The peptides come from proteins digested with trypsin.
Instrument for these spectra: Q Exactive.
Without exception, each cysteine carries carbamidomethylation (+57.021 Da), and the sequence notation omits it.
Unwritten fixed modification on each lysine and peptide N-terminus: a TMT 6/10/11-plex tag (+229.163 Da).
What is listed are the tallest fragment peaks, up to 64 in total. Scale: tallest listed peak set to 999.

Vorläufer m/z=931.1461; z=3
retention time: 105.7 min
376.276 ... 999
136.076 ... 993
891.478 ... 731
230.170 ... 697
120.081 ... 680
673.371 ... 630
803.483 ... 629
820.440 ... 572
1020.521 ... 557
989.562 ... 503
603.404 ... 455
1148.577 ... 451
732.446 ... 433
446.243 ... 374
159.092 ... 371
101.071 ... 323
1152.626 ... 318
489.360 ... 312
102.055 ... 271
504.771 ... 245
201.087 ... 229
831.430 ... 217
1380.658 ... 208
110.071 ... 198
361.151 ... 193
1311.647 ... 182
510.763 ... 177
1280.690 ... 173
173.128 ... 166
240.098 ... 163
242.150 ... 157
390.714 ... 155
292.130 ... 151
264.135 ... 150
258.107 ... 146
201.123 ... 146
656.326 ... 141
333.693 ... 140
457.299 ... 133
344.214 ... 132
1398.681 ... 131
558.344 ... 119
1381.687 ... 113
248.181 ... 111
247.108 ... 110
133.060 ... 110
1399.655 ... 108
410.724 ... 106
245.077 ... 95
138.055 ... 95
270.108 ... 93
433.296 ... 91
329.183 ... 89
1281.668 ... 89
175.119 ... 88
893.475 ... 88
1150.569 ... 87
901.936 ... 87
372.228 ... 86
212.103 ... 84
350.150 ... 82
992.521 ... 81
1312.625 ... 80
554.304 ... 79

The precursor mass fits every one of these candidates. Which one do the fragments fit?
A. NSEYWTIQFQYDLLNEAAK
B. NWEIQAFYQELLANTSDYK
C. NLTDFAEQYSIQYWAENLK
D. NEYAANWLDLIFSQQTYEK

Best fit: C
Looking at matched b and y ions, we get 4 for A, 3 for B, 18 for C and 2 for D.

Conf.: high
Interpreted peaks: 101.071 imm. Q, 102.055 imm. E, 120.081 imm. F, 136.076 imm. Y, 159.092 imm. W, 173.128 SI-CO internal, 201.087 AE internal, 201.123 SI internal, 230.170 whole tag, 240.098 EQ-H2O internal, 242.150 IQ internal, 258.107 EQ internal, 264.135 QY-CO internal, 292.130 QY internal, 329.183 SIQ internal, 344.214 b1, 350.150 YW internal, 376.276 y1, 457.299 b2, 489.360 y2, 558.344 b3, 603.404 y3, 673.371 b4, 732.446 y4, 803.483 y5, 820.440 b5, 891.478 b6, 989.562 y6, 992.521 a7, 1020.521 b7, 1148.577 b8, 1152.626 y7, 1280.690 y8, 1311.647 b9, 1380.658 b10-H2O, 1398.681 b10